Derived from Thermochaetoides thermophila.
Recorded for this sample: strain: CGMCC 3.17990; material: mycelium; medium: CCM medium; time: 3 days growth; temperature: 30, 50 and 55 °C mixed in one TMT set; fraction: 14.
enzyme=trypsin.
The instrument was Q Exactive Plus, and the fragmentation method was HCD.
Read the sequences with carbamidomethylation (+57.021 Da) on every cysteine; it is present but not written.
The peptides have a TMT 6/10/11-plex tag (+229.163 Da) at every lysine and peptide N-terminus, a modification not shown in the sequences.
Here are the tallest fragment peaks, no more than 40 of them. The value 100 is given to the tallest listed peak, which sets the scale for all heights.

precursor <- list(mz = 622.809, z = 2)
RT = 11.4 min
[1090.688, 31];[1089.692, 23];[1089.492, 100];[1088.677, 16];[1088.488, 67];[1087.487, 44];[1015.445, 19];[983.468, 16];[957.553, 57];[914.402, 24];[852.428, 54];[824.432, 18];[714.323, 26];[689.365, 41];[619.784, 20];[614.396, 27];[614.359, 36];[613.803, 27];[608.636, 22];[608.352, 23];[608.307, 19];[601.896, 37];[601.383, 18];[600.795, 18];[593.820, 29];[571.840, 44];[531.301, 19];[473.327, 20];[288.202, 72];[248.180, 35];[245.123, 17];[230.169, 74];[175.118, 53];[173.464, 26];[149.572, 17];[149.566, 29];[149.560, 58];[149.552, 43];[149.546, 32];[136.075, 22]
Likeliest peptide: TAETGYMSR (99%)
Mods: only the fixed ones | Calculated mass: 1243.6070 Da | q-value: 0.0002 | From protein: DNA-directed RNA polymerase subunit (CTHT_0045300, G0S9C1) | Position in protein: 879-887 | Order taken from the database: A2-E3, T4-G5
Matched peaks:
- immonium Y, 136.075
- y1, 175.118
- whole tag, 230.169
- y2-NH3, 245.123
- b3, 531.301
- precursor-H2O^2+, 613.803
- b5, 689.365
- y6, 714.323
- a6, 824.432
- b6, 852.428
- y8, 914.402
- b7, 983.468